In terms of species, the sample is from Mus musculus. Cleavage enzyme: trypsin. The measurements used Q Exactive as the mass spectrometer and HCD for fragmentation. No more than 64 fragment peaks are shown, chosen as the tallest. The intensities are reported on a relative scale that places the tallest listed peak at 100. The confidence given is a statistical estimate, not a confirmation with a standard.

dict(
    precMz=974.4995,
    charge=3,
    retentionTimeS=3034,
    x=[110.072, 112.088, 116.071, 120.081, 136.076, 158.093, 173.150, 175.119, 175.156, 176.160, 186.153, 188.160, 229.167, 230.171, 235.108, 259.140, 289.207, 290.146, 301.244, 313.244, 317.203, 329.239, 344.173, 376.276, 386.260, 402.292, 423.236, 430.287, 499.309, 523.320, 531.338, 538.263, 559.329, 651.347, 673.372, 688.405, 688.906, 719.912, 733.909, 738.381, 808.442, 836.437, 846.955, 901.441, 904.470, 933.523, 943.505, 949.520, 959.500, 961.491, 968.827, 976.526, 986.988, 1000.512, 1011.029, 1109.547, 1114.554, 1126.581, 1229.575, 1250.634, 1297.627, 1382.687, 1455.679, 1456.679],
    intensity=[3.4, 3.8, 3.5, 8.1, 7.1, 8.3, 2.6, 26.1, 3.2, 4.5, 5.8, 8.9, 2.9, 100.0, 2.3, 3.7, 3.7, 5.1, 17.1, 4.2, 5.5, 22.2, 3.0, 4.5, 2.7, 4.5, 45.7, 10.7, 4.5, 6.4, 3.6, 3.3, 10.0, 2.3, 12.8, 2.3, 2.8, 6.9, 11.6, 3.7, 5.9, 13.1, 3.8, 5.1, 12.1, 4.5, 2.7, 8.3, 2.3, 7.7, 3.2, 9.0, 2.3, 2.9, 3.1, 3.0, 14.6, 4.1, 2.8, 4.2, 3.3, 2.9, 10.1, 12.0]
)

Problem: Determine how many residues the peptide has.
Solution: A total of 20 residues.

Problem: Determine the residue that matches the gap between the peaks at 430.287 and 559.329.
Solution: Taking the difference yields 129.042, in agreement with glutamate (E), residue mass 129.043.

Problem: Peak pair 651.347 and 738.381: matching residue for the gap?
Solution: Observed difference: 87.034. Matching residue: serine (S). Residue mass: 87.032.

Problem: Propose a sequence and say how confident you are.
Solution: (+229.16)-VTENYLC(+57.02)K(+229.16)PEDNVYSIDFTR (prob. 0.99)

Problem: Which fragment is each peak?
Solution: 230.171 is cleaved tag; 423.236 is y3; 175.119 is y1; 329.239 is b1; 301.244 is a1; 1114.554 is y9; 836.437 is b5; 673.372 is b4; 904.470 is b11^2+; 1456.679 is y12 M+1; 733.909 is b8^2+; 430.287 is b2; 1455.679 is y12; 559.329 is b3; 949.520 is b6; 158.093 is y1-17; 120.081 is imm. F; 961.491 is b12^2+; 136.076 is imm. Y; 808.442 is a5; 901.441 is y7; 402.292 is a2; 112.088 is imm. R-17; 846.955 is b10^2+; 738.381 is y6; 259.140 is y2-17; 531.338 is a3; 538.263 is y4; 968.827 is parent-17^3+; 1011.029 is b13^2+; 1109.547 is b7; 1000.512 is y8; 1229.575 is y10; 986.988 is y14^2+; 651.347 is y5

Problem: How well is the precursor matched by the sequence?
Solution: Calculated m/z: 974.4967; error: +2.9 ppm.

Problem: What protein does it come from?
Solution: Protein unc-119 homolog B (Unc119b, Q8C4B4), residues 79 to 98.